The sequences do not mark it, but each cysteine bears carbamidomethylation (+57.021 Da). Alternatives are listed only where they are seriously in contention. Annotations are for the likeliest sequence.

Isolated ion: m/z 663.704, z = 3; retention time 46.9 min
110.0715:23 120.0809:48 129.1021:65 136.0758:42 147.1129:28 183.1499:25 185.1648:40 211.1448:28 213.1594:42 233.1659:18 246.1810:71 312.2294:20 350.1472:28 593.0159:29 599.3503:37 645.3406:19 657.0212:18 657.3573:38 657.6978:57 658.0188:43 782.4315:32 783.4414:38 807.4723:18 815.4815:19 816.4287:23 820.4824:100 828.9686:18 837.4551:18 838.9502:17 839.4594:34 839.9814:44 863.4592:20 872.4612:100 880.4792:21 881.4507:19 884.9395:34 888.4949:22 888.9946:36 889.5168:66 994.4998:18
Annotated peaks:
- y1, 147.1129
- y2, 246.1810
- y7, 815.4815
- y15^2, 820.4824
- y16^2, 888.9946
- b3, 350.1472
- b16^2, 872.4612
- y1-18, 129.1021
- b16-18^2, 863.4592
- precursor-18^3, 657.6978
- precursor-17^3, 658.0188
- immonium H, 110.0715
Peptide candidates:
#1 PDHPLMVSALLQLRGDVK 90%
Modifications: none; Molecular formula: C88H149N25O25S; Matched intensity: 42%; Cleavages seen: 5 of 17

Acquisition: Sample details: run type: standard. Fragment ions were generated by HCD. These are synthetic peptides, not a digest.